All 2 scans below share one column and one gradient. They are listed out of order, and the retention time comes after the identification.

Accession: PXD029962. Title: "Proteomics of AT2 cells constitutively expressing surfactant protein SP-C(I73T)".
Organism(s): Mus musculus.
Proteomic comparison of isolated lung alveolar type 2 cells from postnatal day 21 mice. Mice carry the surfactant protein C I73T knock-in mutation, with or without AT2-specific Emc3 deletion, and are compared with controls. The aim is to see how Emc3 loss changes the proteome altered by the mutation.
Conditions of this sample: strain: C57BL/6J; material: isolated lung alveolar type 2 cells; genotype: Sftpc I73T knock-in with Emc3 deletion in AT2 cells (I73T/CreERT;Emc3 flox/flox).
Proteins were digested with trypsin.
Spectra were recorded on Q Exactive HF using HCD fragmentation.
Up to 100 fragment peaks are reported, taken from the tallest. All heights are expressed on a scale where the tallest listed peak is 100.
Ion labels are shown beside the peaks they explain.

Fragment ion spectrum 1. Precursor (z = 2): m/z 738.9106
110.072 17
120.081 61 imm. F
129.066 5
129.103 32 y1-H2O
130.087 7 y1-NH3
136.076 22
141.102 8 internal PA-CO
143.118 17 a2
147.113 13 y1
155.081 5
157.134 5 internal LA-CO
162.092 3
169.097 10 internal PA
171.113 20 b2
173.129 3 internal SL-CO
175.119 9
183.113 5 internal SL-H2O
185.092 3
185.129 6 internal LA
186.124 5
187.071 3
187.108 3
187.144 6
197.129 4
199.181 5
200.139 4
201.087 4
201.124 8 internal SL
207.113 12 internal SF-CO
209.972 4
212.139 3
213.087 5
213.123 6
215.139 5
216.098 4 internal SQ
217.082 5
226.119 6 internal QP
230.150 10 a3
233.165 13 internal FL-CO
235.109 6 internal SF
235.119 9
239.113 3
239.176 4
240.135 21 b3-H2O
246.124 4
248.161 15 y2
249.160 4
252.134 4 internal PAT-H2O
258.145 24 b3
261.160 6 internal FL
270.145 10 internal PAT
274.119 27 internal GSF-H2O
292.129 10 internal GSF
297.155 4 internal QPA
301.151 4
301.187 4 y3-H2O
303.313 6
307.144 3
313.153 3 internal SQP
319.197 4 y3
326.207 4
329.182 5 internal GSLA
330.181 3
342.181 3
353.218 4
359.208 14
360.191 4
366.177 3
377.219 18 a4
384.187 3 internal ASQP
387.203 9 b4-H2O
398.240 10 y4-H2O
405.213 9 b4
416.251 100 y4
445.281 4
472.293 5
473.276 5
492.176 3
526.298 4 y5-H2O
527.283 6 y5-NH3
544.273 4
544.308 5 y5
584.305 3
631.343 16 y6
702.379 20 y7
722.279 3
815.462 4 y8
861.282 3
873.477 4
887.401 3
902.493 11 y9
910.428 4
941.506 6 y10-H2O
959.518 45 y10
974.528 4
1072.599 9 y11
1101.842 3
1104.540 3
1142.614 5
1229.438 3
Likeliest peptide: IGSFLGSLASQPATK
P(correct): 99%
tR = 95.4 min

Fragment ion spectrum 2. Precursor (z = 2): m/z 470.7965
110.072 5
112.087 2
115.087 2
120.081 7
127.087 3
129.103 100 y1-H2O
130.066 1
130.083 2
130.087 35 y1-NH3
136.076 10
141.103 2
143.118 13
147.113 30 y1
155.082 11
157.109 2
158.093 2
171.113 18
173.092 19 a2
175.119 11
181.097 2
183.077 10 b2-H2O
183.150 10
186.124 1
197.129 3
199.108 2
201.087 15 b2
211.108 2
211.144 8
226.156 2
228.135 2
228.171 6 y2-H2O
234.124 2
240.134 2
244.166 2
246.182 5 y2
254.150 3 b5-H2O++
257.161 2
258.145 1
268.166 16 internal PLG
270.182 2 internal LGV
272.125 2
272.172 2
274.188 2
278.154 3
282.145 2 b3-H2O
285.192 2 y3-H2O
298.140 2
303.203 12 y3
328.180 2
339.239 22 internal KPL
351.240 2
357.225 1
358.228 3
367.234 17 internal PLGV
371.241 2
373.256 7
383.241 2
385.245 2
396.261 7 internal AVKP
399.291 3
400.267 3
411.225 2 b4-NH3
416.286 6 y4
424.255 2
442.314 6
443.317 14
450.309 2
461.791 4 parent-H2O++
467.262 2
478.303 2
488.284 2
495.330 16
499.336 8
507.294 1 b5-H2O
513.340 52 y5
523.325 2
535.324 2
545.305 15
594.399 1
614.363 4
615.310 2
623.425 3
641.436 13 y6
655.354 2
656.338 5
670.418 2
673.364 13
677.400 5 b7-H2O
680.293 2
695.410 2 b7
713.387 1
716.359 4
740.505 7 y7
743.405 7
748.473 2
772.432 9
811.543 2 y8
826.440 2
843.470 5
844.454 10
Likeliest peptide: EAVKPLGVK
P(correct): 99%
tR = 23.9 min